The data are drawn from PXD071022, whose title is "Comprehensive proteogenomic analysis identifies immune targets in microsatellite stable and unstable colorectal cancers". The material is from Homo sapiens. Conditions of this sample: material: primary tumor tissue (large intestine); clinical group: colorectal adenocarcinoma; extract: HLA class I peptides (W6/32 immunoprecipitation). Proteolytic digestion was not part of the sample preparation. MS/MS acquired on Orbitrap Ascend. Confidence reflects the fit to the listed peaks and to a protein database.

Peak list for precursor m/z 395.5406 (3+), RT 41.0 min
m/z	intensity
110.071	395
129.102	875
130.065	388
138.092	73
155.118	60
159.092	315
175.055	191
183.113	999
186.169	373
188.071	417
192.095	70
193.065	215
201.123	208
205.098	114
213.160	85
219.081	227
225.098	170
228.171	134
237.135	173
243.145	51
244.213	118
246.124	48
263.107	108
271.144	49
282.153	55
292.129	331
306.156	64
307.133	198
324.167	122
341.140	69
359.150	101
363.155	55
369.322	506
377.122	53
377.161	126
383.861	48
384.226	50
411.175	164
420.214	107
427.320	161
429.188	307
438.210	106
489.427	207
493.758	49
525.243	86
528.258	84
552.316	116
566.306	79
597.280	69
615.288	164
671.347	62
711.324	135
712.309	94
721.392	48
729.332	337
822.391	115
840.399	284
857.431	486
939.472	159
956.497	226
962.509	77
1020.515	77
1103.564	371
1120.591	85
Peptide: EVVKNSVHSW
How sure: secure, 99%
Modifications: none | Theoretical neutral mass: 1183.5986 Da | Mass error: +1.2 ppm | Matched intensity: 38% | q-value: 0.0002 | Protein match: Fanconi anemia group I protein (FANCI, Q9NVI1) | Protein positions: 366-375 | Taxon: Homo sapiens | Precursor neutral mass: 1183.600 Da
Assignments: Imm-H = 110.071, Imm-W = 159.092, a2 = 201.123, y1 = 205.098, y2 = 292.129, SVH-H2O internal = 306.156, SVH internal = 324.167, y3-H2O = 411.175, y7-H2O^2+ = 420.214, y3 = 429.188, NSVH internal = 438.210, y4 = 528.258, b5-H2O = 552.316, y5-H2O = 597.280, y5 = 615.288, y6-H2O = 711.324, y6-NH3 = 712.309, y6 = 729.332, y7-NH3 = 840.399, y7 = 857.431, y8-NH3 = 939.472, y8 = 956.497, b9-H2O = 962.509